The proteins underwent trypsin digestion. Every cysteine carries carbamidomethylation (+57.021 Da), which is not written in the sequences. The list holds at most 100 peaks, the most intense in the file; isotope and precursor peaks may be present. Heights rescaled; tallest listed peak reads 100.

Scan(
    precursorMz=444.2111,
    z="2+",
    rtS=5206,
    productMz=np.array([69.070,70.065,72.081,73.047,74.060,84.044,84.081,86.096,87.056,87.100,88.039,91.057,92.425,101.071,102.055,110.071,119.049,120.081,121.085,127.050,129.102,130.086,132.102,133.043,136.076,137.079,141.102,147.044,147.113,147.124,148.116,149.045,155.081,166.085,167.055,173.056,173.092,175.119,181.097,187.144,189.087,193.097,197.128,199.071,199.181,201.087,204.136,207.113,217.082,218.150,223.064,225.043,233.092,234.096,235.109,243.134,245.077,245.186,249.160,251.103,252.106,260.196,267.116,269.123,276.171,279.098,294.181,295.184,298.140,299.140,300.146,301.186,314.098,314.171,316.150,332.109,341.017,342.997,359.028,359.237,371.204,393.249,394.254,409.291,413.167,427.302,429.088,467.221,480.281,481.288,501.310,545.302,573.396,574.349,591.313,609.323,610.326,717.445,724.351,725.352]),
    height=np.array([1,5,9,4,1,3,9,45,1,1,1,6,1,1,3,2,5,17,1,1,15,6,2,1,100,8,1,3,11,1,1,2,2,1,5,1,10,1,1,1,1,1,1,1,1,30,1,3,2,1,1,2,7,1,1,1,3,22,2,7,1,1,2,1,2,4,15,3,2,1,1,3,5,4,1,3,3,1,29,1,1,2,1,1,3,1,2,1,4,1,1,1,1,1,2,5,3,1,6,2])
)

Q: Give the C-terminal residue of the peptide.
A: Lysine, symbol K.

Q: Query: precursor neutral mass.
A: The m/z less the proton mass (1.00728), all multiplied by 2, is 886.408 Da.

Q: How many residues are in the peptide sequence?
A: Residues: 7.

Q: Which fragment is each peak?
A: V immonium 72.081; E-H2O immonium 84.044; K-NH3 immonium 84.081; D immonium 88.039; E immonium 102.055; F immonium 120.081; F immonium+i 121.085; y1-H2O 129.102; y1-NH3 130.086; Y immonium 136.076; Y immonium+i 137.079; y1 147.113; y1+i 148.116; ES-CO internal 189.087; ES-H2O internal 199.071; ES internal 217.082; DE internal 245.077; a2 251.103; a2+i 252.106; y2-H2O 276.171; b2 279.098; y2 294.181; y2+i 295.184; ESV-H2O internal 298.140; ESV-H2O internal+i 299.140; DES-H2O internal 314.098; ESV internal 316.150; DES internal 332.109; y3 393.249; y3+i 394.254; y4 480.281; y4+i 481.288; y5-H2O 591.313; y5 609.323; y5+i 610.326; y6 724.351; y6+i 725.352

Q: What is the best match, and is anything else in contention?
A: YDESVFK, probability 0.99

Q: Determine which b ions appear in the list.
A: b2.

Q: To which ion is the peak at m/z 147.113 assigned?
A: Peak at m/z 147.113, assigned y1: the last residue (K), charge 1+.